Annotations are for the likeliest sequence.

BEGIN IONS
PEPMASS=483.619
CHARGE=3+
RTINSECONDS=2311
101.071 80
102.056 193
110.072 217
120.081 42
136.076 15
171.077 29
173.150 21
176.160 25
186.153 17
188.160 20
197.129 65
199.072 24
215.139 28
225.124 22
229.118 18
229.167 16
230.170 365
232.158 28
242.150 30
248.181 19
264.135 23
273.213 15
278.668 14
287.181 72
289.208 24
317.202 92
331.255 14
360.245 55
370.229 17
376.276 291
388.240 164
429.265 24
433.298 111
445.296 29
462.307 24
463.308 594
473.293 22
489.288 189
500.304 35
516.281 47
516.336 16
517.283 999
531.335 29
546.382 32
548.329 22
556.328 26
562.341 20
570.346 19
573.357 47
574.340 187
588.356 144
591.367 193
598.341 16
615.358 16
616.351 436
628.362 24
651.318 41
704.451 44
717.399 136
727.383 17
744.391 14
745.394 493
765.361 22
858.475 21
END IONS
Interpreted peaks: 376.276 y1, 463.308 y2, 232.158 y2 2+, 591.367 y3, 704.451 y4, 317.202 b1, 388.240 b2, 517.283 b3, 616.351 b4, 745.394 b5, 858.475 b6, 445.296 y2-H2O, 573.357 y3-H2O, 574.340 y3-NH3, 287.181 y3-H2O 2+, 370.229 b2-H2O, 598.341 b4-H2O, 727.383 b5-H2O, 289.208 a1, 360.245 a2, 489.288 a3, 588.356 a4, 717.399 a5, 229.118 int(EV), 242.150 int(LQ), 101.071 immonium Q, 102.056 immonium E, 230.170 intact tag
Possible peptides: {"[TMT6plex]-SAEVELQSK[TMT6plex]": "99%"}
Modifications: a TMT 6/10/11-plex tag on the N-terminus and a TMT 6/10/11-plex tag on K9
Elemental formula: C57[13C]8H111N13[15N]2O21
Calculated monoisotopic mass: 1447.8288 Da
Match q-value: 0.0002
Organism: Mus musculus

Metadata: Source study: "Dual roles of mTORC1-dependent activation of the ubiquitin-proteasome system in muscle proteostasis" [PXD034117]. Sample: Mus musculus. Recorded for this sample: material: skeletal muscle. Enzyme used for proteolysis: trypsin. Analysis was carried out on Q Exactive HF.